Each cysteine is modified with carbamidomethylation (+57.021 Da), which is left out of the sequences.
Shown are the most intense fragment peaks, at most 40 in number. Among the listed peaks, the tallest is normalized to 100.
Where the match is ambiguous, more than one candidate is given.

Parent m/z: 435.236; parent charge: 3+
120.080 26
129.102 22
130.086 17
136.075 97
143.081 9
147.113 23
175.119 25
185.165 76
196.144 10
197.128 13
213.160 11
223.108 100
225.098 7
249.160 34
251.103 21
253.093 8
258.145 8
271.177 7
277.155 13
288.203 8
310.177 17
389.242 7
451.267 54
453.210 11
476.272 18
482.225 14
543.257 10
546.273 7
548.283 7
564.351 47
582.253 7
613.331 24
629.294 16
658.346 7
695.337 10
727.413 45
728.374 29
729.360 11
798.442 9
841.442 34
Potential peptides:
  LVSYLDHSLEK - 99%
Elemental formula: C59H94N14O19 | Theoretical neutral mass: 1302.6820 Da | Intensity explained: 39% | From protein: Prosaposin (LOC113921867, A0A6J2CXT6) | Species: Zalophus californianus | Order not shown by the fragments: L1-V2, S3-Y4, L5-D6, L9-E10
Identified fragments: 136.08 imm. Y, 185.17 a2+, 841.44 y7+, 613.33 y5+, 147.11 y1+, 129.10 y1-H2O+, 476.27 y4+, 130.09 y1-NH3+, 213.16 b2+, 453.21 internal LDHS, 258.15 y2-H2O+, 546.27 y9++, 389.24 y3+

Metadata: The biological source of the sample is Zalophus californianus. Proteomics of cerebrospinal fluid from stranded California sea lions to find candidate biomarkers of domoic acid toxicosis. Animals were grouped as acute toxicosis (n=8), chronic toxicosis (n=19) or no toxicosis (n=13), with 40 post-mortem CSF samples analysed label-free. The sample: material: cerebrospinal fluid; setting: stranded animals in rehabilitation, collected post-mortem. Digestion of the proteins employed trypsin. Source instrument: Orbitrap Fusion Lumos.